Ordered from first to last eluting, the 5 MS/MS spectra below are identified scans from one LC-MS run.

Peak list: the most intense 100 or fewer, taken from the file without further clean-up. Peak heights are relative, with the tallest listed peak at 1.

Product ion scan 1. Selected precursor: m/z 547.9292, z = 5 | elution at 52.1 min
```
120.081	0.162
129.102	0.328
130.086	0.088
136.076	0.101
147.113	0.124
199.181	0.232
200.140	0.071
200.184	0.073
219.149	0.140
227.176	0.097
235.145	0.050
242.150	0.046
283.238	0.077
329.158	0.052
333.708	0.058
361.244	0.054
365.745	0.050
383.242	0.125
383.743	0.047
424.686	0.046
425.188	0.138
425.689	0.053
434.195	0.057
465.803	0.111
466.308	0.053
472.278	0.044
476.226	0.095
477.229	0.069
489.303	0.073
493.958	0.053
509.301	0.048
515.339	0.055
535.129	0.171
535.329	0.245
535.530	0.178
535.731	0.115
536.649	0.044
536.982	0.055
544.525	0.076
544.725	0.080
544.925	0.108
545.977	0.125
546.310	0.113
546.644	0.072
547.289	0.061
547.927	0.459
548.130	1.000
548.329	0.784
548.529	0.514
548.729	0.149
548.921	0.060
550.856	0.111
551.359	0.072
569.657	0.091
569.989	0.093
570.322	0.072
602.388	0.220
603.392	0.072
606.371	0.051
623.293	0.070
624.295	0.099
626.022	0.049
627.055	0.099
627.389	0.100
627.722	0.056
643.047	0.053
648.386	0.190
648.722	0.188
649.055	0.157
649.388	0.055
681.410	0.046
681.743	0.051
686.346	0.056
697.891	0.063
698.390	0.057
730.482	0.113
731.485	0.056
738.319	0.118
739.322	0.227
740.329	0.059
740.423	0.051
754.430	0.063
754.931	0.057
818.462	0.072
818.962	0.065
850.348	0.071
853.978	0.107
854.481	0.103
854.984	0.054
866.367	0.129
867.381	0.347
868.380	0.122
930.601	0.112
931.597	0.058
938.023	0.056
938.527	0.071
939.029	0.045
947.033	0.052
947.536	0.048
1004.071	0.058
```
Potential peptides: {"YVRKFVLM(ox)RANIQAVSLKIQTLK": 0.99}
Protein's organism: Homo sapiens; Order not shown by the fragments: Y1-F5, L7-N11, T21-L22
Marked peaks: 548.13 [prec^5 iso1] | 548.33 [prec^5 iso2] | 548.53 [prec^5 iso3] | 547.93 [prec^5] | 129.10 [y1-H2O] | 535.33 [prec-CH4SO^5 iso1] | 602.39 [y5] | 648.39 [y17+++] | 648.72 [y17+++ iso1] | 535.53 [prec-CH4SO^5 iso2] | 535.13 [prec-CH4SO^5] | 120.08 [F immonium] | 649.06 [y17+++ iso2] | 545.98 [b13+++] | 147.11 [y1] | 535.73 [prec-CH4SO^5 iso3] | 546.31 [b13+++ iso1] | 730.48 [y6] | 930.60 [y8] | 465.80 [y8++] | 550.86 [y10++] | 544.93 [prec-NH3^5 iso2] | 853.98 [b14++] | 854.48 [b14++ iso1] | 136.08 [Y immonium] | 569.99 [b14+++ iso1] | 569.66 [b14+++] | 130.09 [y1-NH3] | 544.73 [prec-NH3^5 iso1] | 544.53 [prec-NH3^5] | 489.30 [y4] | 546.64 [b13+++ iso2] | 570.32 [b14+++ iso2] | 551.36 [y10++ iso1] | 818.46 [b13++] | 603.39 [y5 iso1] | 938.53 [b16-NH3++] | 818.96 [b13++ iso1] | 754.43 [b12++] | 697.89 [b11++] | 931.60 [y8 iso1] | 698.39 [b11++ iso1] | 754.93 [b12++ iso1] | 731.49 [y6 iso1] | 938.02 [b16-H2O++] | 649.39 [y17+++ iso3] | 515.34 [y9++] | 854.98 [b14++ iso2] | 361.24 [y3] | 466.31 [y8++ iso1] | 947.03 [b16++] | 681.74 [y18+++ iso1] | 606.37 [y11-NH3++] | 235.15 [a2] | 365.75 [y6++] | 947.54 [b16++ iso1] | 681.41 [y18+++] | 939.03 [b16-NH3++ iso1] | 472.28 [y4-NH3]

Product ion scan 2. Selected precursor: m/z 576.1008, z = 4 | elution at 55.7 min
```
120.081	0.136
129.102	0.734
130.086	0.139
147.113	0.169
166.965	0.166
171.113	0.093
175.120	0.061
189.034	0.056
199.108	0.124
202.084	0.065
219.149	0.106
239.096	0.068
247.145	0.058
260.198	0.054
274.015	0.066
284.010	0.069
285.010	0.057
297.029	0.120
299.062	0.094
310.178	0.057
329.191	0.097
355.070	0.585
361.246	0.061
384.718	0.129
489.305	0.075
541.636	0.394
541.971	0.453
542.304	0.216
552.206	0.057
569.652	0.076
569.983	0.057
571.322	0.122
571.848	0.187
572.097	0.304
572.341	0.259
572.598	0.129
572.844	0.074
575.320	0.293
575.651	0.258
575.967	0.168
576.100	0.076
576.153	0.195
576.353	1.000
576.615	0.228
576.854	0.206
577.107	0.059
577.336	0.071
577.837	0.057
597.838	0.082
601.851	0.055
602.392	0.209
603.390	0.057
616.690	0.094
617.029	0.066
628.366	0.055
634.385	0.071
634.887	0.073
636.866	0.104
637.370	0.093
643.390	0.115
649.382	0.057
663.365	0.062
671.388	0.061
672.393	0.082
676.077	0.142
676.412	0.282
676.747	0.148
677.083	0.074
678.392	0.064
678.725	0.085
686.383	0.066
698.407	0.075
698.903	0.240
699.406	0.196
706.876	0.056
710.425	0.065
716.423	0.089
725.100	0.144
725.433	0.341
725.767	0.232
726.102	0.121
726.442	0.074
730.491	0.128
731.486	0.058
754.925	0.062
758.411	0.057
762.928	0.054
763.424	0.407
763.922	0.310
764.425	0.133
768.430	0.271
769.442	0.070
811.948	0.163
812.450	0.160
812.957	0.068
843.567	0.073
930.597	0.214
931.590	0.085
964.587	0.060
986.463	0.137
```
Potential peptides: {"KFVLMRANIQAVSLKIQTLK": 0.99}
Protein's organism: Homo sapiens; Order not shown by the fragments: V3-A11
Marked peaks: 129.10 [y1-H2O] | 725.43 [y19+++ iso1] | 572.10 [prec-NH3++++ iso1] | 676.41 [y18+++ iso1] | 725.77 [y19+++ iso2] | 930.60 [y8] | 602.39 [y5] | 571.85 [prec-NH3++++] | 147.11 [y1] | 676.75 [y18+++ iso2] | 725.10 [y19+++] | 676.08 [y18+++] | 130.09 [y1-NH3] | 120.08 [F immonium] | 730.49 [y6] | 726.10 [y19+++ iso3] | 636.87 [b11++] | 637.37 [b11++ iso1] | 576.10 [prec++++] | 489.31 [y4] | 677.08 [y18+++ iso3] | 843.57 [y7] | 361.25 [y3] | 603.39 [y5 iso1] | 628.37 [b11-NH3++] | 260.20 [y2]

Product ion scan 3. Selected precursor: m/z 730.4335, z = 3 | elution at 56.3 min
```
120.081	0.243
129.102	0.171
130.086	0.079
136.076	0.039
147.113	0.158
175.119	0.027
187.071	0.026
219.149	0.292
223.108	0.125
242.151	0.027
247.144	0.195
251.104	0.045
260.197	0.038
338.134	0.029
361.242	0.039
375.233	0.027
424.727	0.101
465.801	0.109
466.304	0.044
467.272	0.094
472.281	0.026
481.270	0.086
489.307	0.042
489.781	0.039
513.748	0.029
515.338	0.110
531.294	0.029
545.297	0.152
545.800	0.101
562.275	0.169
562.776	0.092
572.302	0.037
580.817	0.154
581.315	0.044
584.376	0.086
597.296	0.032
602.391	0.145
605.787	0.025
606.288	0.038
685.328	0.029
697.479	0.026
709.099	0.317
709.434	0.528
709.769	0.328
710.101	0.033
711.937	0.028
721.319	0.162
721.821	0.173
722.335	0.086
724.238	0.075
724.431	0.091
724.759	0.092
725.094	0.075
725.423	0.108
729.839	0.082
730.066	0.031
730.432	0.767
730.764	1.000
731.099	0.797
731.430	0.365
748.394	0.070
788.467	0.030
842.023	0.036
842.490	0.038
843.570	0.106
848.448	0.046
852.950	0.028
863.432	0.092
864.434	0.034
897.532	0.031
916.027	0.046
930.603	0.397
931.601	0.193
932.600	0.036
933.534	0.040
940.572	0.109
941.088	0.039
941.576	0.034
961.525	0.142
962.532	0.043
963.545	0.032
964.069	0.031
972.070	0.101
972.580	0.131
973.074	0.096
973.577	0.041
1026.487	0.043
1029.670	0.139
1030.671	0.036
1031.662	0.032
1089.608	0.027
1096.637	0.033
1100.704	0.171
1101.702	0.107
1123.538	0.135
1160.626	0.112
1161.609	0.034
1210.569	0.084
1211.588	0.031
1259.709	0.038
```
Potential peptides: {"FVLM(ox)RANIQAVSLKIQTLK": 0.99}
Protein's organism: Homo sapiens; Order not shown by the fragments: F1-V2, L3-M4, R5-N7, L13-K14
Marked peaks: 730.76 [prec+++ iso1] | 731.10 [prec+++ iso2] | 730.43 [prec+++] | 709.43 [prec-CH4SO+++ iso1] | 930.60 [y8] | 731.43 [prec+++ iso3] | 709.77 [prec-CH4SO+++ iso2] | 709.10 [prec-CH4SO+++] | 219.15 [a2] | 120.08 [F immonium] | 247.14 [b2] | 931.60 [y8 iso1] | 129.10 [y1-H2O] | 1100.70 [y10] | 147.11 [y1] | 580.82 [b10++] | 545.30 [b9++] | 602.39 [y5] | 961.53 [b8] | 1029.67 [y9] | 972.58 [y17++ iso1] | 1160.63 [b10] | 515.34 [y9++] | 465.80 [y8++] | 725.42 [prec-H2O+++ iso3] | 1101.70 [y10 iso1] | 843.57 [y7] | 972.07 [y17++] | 545.80 [b9++ iso1] | 424.73 [b7++] | 973.07 [y17++ iso2] | 724.76 [prec-H2O+++ iso1] | 724.43 [prec-H2O+++] | 584.38 [y5-H2O] | 481.27 [b8++] | 130.09 [y1-NH3] | 725.09 [prec-H2O+++ iso2] | 848.45 [b7] | 581.32 [b10++ iso1] | 466.30 [y8++ iso1] | 962.53 [b8 iso1] | 489.31 [y4] | 973.58 [y17++ iso3] | 933.53 [a8] | 361.24 [y3] | 1259.71 [b11] | 842.49 [b15-NH3++] | 260.20 [y2] | 572.30 [b10-NH3++] | 932.60 [y8 iso2] | 842.02 [y15++] | 1030.67 [y9 iso1] | 710.10 [prec-CH4SO+++ iso3] | 897.53 [b8-CH4SO] | 242.15 [int(IQ)] | 472.28 [y4-NH3]

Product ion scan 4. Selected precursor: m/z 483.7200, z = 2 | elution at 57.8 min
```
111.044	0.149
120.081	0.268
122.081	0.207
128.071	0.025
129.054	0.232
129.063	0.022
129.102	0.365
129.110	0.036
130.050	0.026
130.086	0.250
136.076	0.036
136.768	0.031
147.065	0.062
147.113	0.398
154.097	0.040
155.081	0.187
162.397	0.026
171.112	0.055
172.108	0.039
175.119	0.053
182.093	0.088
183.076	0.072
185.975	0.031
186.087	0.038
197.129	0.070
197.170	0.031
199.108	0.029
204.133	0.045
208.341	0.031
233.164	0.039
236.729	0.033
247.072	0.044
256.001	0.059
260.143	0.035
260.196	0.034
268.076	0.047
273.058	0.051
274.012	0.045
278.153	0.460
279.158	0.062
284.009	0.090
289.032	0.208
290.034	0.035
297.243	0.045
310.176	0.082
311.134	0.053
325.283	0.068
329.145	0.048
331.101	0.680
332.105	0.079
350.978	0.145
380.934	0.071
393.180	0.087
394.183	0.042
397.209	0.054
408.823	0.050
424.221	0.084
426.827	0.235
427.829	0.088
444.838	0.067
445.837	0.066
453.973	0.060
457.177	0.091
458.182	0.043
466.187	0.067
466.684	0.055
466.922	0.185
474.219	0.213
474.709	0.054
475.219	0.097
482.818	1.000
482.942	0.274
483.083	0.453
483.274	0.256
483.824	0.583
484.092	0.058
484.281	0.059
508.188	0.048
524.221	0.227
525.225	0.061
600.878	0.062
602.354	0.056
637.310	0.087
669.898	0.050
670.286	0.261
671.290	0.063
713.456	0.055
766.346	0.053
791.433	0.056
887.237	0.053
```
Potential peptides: {"QAEIMDMK selected as M+1": 0.90}
Protein's organism: Homo sapiens; Order not shown by the fragments: Q1-A2
Marked peaks: 278.15 [y2] | 147.11 [y1] | 129.10 [y1-H2O] | 670.29 [b6-H2O] | 130.09 [y1-NH3] | 524.22 [y4] | 474.22 [prec-H2O++] | 182.09 [b2-H2O] | 637.31 [y5] | 393.18 [y3] | 424.22 [b4-H2O] | 183.08 [b2-NH3] | 671.29 [b6-H2O iso1] | 279.16 [y2 iso1] | 525.23 [y4 iso1] | 474.71 [prec-NH3++] | 766.35 [y6] | 311.13 [b3-H2O] | 329.15 [b3] | 394.18 [y3 iso1] | 172.11 [a2] | 260.14 [y2-H2O]

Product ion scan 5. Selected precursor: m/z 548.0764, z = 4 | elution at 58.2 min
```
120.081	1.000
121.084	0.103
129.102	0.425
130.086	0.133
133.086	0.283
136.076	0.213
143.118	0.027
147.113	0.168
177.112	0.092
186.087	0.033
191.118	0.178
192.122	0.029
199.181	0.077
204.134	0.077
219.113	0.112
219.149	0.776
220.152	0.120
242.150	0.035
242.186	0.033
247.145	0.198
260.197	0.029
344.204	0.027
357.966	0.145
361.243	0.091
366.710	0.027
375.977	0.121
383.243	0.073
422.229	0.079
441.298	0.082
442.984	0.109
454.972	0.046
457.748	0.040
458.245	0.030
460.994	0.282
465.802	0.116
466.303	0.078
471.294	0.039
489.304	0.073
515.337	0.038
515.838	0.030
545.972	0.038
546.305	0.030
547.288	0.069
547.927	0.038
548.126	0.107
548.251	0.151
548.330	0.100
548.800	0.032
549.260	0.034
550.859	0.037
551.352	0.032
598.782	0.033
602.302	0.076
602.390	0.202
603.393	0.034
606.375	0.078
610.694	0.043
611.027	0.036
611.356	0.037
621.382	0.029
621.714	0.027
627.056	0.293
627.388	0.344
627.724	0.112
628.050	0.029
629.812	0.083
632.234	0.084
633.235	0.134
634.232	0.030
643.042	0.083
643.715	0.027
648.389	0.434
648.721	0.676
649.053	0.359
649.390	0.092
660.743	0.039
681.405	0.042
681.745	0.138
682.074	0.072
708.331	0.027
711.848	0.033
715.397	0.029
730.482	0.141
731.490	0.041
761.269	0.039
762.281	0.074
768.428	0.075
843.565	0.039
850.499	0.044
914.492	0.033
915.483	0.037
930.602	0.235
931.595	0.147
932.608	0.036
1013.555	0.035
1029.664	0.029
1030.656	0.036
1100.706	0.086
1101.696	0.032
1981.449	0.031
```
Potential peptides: {"FVLM(ox)RANIQAVSLKIQTLK": 0.99}
Protein's organism: Homo sapiens; Order not shown by the fragments: M4-Q9
Marked peaks: 120.08 [F immonium] | 219.15 [a2] | 648.72 [y17+++ iso1] | 648.39 [y17+++] | 129.10 [y1-H2O] | 649.05 [y17+++ iso2] | 930.60 [y8] | 602.39 [y5] | 247.15 [b2] | 147.11 [y1] | 730.48 [y6] | 130.09 [y1-NH3] | 220.15 [a2 iso1] | 465.80 [y8++] | 121.08 [F immonium iso1] | 649.39 [y17+++ iso3] | 361.24 [y3] | 1100.71 [y10] | 606.38 [y11-NH3++] | 466.30 [y8++ iso1] | 489.30 [y4] | 610.69 [y16+++] | 681.41 [y18+++] | 731.49 [y6 iso1] | 471.29 [y4-H2O] | 843.57 [y7] | 515.34 [y9++] | 550.86 [y10++] | 611.36 [y16+++ iso2] | 611.03 [y16+++ iso1] | 242.15 [int(IQ)] | 603.39 [y5 iso1] | 186.09 [int(AN)] | 242.19 [y2-H2O] | 515.84 [y9++ iso1] | 1029.66 [y9] | 260.20 [y2]

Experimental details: Organism(s): Homo sapiens. The peptides come from proteins digested with trypsin. These are HCD spectra.